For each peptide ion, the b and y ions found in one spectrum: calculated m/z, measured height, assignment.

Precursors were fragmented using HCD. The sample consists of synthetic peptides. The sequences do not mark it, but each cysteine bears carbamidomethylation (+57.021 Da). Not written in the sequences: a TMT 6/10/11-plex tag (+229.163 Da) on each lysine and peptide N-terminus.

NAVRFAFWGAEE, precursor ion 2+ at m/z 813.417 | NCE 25
277.103=0.06 [y2]
344.213=0.08 [b1]
405.162=0.05 [y4]
415.250=0.07 [b2]
518.300=0.06 [b7++]
591.241=0.12 [y5]
611.340=0.25 [b8++]
670.420=0.04 [b4]
675.369=0.31 [b10++]
738.309=0.04 [y6]
739.891=1.00 [b11++]
1035.594=0.07 [b7]
1112.516=0.04 [y9]
1282.621=0.04 [y11]

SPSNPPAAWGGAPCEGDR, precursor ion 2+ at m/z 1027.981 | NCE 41
175.119=0.63 [y1]
317.202=1.00 [b1]
347.167=0.35 [y3]
476.210=0.07 [y4]
501.287=0.27 [b3]
615.330=0.79 [b4]
636.241=0.04 [y5]
712.383=0.11 [b5]
720.820=0.05 [y14++]
733.293=0.29 [y6]
804.331=0.06 [y7]
861.352=0.11 [y8]
880.473=0.07 [b7]
918.373=0.32 [y9]
951.510=0.07 [b8]
1104.453=0.16 [y10]
1175.490=0.09 [y11]
1246.527=0.08 [y12]
1343.580=0.13 [y13]
1440.632=0.20 [y14]

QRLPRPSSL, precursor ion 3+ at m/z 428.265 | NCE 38
132.102=0.49 [y1]
219.134=0.25 [y2]
257.669=1.00 [b2++]
314.211=0.31 [b3++]
358.229=0.36 [b1]
403.219=0.16 [y4]
440.788=0.11 [b5++]
463.283=0.05 [y8++]
532.830=0.05 [b7++]
559.320=0.16 [y5]
656.373=0.84 [y6]
724.467=0.08 [b4]
769.457=0.25 [y7]

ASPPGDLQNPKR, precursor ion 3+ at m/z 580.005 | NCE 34
175.119=0.27 [y1]
301.207=0.41 [b1]
315.218=0.09 [y3++]
372.240=0.04 [y4++]
388.239=0.66 [b2]
436.269=0.04 [y5++]
485.292=0.04 [b3]
492.811=1.00 [y6++]
550.325=0.03 [y7++]
578.835=0.04 [y8++]
627.362=0.32 [y9++]
629.430=0.10 [y3]
639.366=0.07 [b5]
675.888=0.67 [y10++]
719.404=0.26 [y11++]
743.473=0.08 [y4]
754.393=0.76 [b6]
867.477=0.11 [b7]
871.531=0.04 [y5]
984.615=0.09 [y6]
995.536=0.05 [b8]
1109.579=0.04 [b9]
1156.664=0.06 [y8]
1253.716=0.22 [y9]
1350.769=0.04 [y10]

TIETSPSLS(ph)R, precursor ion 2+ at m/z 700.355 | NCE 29
175.119=0.98 [y1]
331.218=0.99 [b1]
444.302=0.43 [b2]
573.345=0.97 [b3]
674.392=0.48 [b4]
761.424=1.00 [b5]
945.509=0.40 [b7]
1058.593=0.15 [b8]

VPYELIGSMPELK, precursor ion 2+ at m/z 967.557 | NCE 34
329.239=1.00 [b1]
376.276=0.20 [y1]
426.291=0.02 [b2]
489.360=0.15 [y2]
589.355=0.03 [b3]
618.402=0.01 [y3]
715.455=0.50 [y4]
718.397=0.13 [b4]
803.442=0.05 [y12++]
831.481=0.12 [b5]
846.496=0.09 [y5]
933.528=0.07 [y6]
944.565=0.10 [b6]
990.549=0.30 [y7]
1001.587=0.03 [b7]
1088.619=0.05 [b8]
1103.633=0.10 [y8]
1216.717=0.06 [y9]
1219.659=0.04 [b9]
1345.760=0.02 [y10]
1445.755=0.01 [b11]
1605.876=0.17 [y12]

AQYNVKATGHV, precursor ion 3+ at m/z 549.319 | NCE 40
118.086=0.07 [y1]
255.145=0.59 [y2]
301.207=0.31 [b1]
312.167=0.23 [y3]
429.266=0.65 [b2]
484.251=0.10 [y5]
581.853=0.97 [b6++]
592.329=0.32 [b3]
609.346=0.09 [y9++]
617.371=0.57 [b7++]
667.895=0.76 [b8++]
696.406=1.00 [b9++]
706.372=0.60 [b4]
805.441=0.14 [b5]
841.509=0.08 [y6]

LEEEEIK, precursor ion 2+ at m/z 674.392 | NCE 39
343.254=0.57 [b1]
376.276=1.00 [y1]
472.297=0.51 [b2]
489.360=0.51 [y2]
601.339=0.38 [b3]
618.402=0.29 [y3]
730.382=0.43 [b4]
747.445=0.22 [y4]
859.425=0.71 [b5]
876.488=0.18 [y5]
972.509=0.22 [b6]
1005.530=0.23 [y6]

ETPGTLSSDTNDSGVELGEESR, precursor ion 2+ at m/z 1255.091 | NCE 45
175.119=0.34 [y1]
262.151=0.42 [y2]
359.213=1.00 [b1]
391.194=0.19 [y3]
460.260=0.38 [b2]
577.258=0.12 [y5]
614.335=0.09 [b4]
690.342=0.26 [y6]
715.382=0.18 [b5]
819.384=0.07 [y7]
828.466=0.14 [b6]
918.453=0.04 [y8]
975.474=0.10 [y9]
1062.506=0.56 [y10]
1177.533=0.04 [y11]
1291.576=0.05 [y12]
1392.624=0.13 [y13]
1507.651=0.05 [y14]

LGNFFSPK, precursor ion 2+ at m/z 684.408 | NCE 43
343.254=0.31 [b1]
376.276=0.30 [y1]
400.276=0.18 [b2]
473.328=1.00 [y2]
514.319=0.40 [b3]
560.361=0.26 [y3]
661.387=0.28 [b4]
707.429=0.11 [y4]
808.456=0.21 [b5]
854.497=0.05 [y5]
895.488=0.16 [b6]
968.540=0.02 [y6]
1025.562=0.07 [y7]

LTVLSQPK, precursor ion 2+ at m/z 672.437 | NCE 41
343.254=0.33 [b1]
376.276=0.15 [y1]
444.302=0.44 [b2]
473.328=1.00 [y2]
543.370=0.38 [b3]
601.387=0.05 [y3]
656.454=0.25 [b4]
688.419=0.17 [y4]
743.486=0.17 [b5]
801.503=0.11 [y5]
871.545=0.11 [b6]
900.572=0.04 [y6]
1001.619=0.07 [y7]

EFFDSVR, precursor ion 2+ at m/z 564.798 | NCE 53
175.119=1.00 [y1]
274.187=0.08 [y2]
359.213=0.78 [b1]
361.219=0.40 [y3]
476.246=0.02 [y4]
506.281=0.42 [b2]
623.315=0.02 [y5]
653.350=0.10 [b3]
768.377=0.23 [b4]
770.383=0.01 [y6]

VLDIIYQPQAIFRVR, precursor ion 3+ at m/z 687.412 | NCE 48
175.119=0.15 [y1]
274.187=0.04 [y2]
329.239=0.19 [b1]
430.288=0.01 [y3]
442.323=0.09 [b2]
493.798=0.03 [y8++]
557.350=1.00 [b3]
577.357=0.01 [y4]
670.434=0.32 [b4]
761.478=0.01 [y6]
783.518=0.10 [b5]
889.537=0.01 [y7]
946.581=0.01 [b6]
986.589=0.03 [y8]